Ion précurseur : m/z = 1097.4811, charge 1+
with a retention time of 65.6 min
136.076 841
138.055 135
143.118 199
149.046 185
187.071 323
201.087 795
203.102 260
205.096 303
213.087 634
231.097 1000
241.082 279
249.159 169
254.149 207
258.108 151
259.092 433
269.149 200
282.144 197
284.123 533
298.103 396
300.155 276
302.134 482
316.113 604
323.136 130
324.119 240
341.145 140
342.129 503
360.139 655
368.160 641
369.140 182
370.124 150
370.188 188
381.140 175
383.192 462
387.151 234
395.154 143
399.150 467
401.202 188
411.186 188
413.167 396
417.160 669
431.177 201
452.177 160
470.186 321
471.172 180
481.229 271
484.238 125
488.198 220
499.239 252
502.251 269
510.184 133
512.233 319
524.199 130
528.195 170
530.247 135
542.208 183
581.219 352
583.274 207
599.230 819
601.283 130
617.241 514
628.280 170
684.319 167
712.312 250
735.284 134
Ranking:
- AETEEGIYW	0.98
Mass error: +2.3 ppm | Bonds covered: 6 of 8 | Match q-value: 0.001 | Source protein: Kremen protein 2 (KREMEN2, Q8NCW0) | Measured neutral mass: 1096.474 Da | Residues the ladder does not order: A1-E2, E5-G6
Peaks accounted for:
* 136.076 = Imm-Y
* 201.087 = b_2
* 205.096 = y_1
* 282.144 = EGI-18 internal
* 298.103 = EEG-18 internal
* 300.155 = EGI internal
* 302.134 = b_3
* 316.113 = EEG internal
* 342.129 = ETE-18 internal
* 360.139 = ETE internal
* 368.160 = y_2
* 413.167 = b_4-18
* 417.160 = TEEG internal
* 431.177 = b_4
* 542.208 = b_5-18
* 599.230 = b_6-18
* 617.241 = b_6
* 712.312 = b_7-18

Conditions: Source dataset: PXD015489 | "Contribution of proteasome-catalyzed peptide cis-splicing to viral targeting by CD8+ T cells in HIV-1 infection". Sample origin: Homo sapiens. Keep in mind that nobody digested this sample with a protease before measuring it. Source instrument: Orbitrap Fusion Lumos.